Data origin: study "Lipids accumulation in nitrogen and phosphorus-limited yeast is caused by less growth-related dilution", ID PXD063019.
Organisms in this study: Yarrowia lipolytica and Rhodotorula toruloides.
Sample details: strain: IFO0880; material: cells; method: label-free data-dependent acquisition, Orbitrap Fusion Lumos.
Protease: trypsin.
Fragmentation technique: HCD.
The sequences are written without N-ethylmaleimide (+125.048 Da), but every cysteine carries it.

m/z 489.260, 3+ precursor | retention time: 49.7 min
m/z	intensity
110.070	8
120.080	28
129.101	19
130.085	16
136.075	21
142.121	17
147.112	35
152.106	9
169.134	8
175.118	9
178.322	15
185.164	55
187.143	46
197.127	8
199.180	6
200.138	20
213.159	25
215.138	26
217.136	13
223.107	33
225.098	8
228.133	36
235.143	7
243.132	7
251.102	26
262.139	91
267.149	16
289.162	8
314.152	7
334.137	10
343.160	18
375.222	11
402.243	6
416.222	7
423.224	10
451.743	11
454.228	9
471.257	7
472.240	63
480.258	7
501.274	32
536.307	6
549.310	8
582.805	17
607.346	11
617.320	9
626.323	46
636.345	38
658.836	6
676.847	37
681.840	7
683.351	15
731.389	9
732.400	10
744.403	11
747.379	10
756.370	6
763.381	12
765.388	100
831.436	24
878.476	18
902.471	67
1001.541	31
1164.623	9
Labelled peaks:
mz,ion
147.112,y_1 +K
423.224,y_3 +FE
536.307,y_4 +L
607.346,y_5 +A
744.403,y_6 +H
831.436,y_7 +S
416.222,y_7^2
902.471,y_8 +A
451.743,y_8^2
1001.541,y_9 +V
501.274,y_9^2
582.805,y_10^2 +Y
626.323,y_11^2 +S
676.847,y_12^2 +T
215.138,b_2 +LT
129.101,y_1-H2O
130.085,y_1-NH3
197.127,b_2-H2O
187.143,a_2
110.070,immonium H
120.080,immonium F
136.075,immonium Y
Putative IDs: {"LTSYVASHALFEK": "99%"}
Bonds covered: 11 of 12
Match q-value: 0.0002
Precursor neutral mass: 1464.758 Da
Specificity: one end was not made by the enzyme